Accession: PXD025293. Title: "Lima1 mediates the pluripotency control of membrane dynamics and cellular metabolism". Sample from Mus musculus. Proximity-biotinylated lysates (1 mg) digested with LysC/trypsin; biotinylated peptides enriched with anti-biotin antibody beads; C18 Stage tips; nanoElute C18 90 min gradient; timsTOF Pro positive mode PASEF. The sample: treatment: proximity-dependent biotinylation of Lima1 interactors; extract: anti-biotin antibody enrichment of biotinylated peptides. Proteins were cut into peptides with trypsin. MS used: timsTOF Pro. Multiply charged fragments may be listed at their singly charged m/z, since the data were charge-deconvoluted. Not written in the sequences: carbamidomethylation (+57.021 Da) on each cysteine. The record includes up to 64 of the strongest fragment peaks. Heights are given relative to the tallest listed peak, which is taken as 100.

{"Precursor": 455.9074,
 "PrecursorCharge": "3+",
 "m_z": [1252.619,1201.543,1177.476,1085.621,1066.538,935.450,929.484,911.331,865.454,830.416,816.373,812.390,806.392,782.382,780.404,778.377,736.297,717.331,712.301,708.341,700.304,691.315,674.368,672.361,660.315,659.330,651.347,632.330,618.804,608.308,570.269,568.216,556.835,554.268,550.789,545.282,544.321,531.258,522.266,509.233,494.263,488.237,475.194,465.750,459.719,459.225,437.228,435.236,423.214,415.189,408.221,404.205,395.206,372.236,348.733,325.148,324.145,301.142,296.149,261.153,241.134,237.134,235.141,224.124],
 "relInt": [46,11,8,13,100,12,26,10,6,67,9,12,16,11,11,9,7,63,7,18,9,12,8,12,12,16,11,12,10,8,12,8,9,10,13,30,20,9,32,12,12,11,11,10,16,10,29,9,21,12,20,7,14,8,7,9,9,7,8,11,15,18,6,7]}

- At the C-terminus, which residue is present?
  Lysine (K).

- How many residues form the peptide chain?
  Number of residues: 11.

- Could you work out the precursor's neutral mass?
  1364.700 Da; that is (m/z − 1.00728) times 3.

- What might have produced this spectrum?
  #1 IWHVIGDHFNK (99%)

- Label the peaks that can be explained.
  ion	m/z
internal HV	237.134
y2	261.153
internal WH-CO	296.149
internal WH	324.145
y3	408.221
internal WHV	423.214
b3	437.228
y4	545.282
y5	660.315
y6-NH3	700.304
y6	717.331
y7	830.416
y8	929.484
y9	1066.538
y10	1252.619